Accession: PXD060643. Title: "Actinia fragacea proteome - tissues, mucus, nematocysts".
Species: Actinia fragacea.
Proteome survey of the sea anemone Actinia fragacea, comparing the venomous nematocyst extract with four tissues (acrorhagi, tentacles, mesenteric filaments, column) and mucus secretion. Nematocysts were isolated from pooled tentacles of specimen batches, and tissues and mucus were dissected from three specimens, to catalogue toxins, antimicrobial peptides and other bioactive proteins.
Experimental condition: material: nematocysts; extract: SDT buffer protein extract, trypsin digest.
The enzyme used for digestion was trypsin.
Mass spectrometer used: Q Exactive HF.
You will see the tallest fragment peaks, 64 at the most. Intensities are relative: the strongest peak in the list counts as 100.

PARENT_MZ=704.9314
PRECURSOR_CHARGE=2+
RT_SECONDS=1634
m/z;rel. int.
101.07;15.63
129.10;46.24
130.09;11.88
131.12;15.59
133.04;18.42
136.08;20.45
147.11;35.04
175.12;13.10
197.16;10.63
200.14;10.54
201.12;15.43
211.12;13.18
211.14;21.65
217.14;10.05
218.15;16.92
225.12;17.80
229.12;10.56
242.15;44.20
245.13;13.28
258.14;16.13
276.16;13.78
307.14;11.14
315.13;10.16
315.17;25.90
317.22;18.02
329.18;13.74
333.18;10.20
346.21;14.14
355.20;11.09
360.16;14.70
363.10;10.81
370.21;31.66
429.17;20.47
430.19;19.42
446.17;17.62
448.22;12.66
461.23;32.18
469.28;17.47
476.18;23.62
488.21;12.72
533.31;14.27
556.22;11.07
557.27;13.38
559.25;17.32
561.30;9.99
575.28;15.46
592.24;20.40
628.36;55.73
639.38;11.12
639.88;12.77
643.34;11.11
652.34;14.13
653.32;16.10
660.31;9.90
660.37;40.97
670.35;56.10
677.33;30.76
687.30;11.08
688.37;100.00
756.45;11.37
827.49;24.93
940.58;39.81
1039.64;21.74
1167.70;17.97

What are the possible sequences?
IQQVLAKPGVVEK
Chance of being right: 0.99
Next best: none in contention

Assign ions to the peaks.
101.07	imm Q
129.10	y1-H2O
130.09	y1-NH3
147.11	y1
225.12	b2-NH3
242.15	b2
258.14	y2-H2O
276.16	y2
370.21	b3
469.28	b4
628.36	y6
639.38	y12-H2O^2+
639.88	y12-NH3^2+
756.45	y7
827.49	y8
940.58	y9
1039.64	y10
1167.70	y11